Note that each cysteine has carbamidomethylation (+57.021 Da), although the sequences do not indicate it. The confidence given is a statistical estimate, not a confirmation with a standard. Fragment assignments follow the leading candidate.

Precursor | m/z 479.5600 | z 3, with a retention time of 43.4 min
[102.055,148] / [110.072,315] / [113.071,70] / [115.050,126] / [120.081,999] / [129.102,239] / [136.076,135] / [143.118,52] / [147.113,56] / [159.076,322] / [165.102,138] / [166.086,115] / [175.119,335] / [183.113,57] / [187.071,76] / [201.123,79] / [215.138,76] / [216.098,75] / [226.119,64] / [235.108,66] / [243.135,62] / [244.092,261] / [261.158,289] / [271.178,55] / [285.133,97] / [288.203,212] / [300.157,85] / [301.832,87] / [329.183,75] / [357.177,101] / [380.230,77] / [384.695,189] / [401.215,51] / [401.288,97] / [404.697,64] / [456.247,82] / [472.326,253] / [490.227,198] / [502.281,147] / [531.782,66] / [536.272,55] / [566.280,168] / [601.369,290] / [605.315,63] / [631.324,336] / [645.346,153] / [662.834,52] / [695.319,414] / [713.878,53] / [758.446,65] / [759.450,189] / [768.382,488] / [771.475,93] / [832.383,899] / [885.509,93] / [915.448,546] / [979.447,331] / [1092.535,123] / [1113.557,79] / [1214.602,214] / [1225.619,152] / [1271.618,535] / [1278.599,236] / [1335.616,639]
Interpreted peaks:
ion	m/z
y1 +R	175.119
y2 +L	288.203
y4 +MM(+15.99)	566.280
y5 +E	695.319
y6 +H	832.383
y7 +F	979.447
y7++	490.227
y8 +I	1092.535
y10 +GE	1278.599
y11 +G	1335.616
b2 +TG	159.076
b3 +G	216.098
y2-NH3	271.178
y4-CH4SO	502.281
y5-CH4SO	631.324
y6-CH4SO	768.382
y7-CH4SO	915.448
y10-CH4SO	1214.602
y11-CH4SO	1271.618
int GG	115.050
int GE	187.071
int EI-CO	215.138
int EI	243.135
int GGE	244.092
int IF	261.158
int FH	285.133
int GEI	300.157
int GGEI	357.177
E immonium	102.055
H immonium	110.072
F immonium	120.081
Shortlist:
1. TGGEIFHEMM(+15.99)LR (65%)
2. TGGEIFHEM(+15.99)MLR (30%)
Probable co-eluting peptide: FCDKNGLEAIIR [z=3] - y3 401.288, y4 472.326, y5 601.369, y7 771.475, y8 885.509

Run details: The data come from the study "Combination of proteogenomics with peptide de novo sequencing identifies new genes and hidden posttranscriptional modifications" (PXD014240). Species: Sordaria macrospora. Sample conditions: strain: R19027 (wild type); genotype: wild type; genome: PRJNA391581; material: mycelium; time: 7 days; medium: BMM liquid medium; method: trypsin digestion, pH 8. Peptides were produced with trypsin as the protease.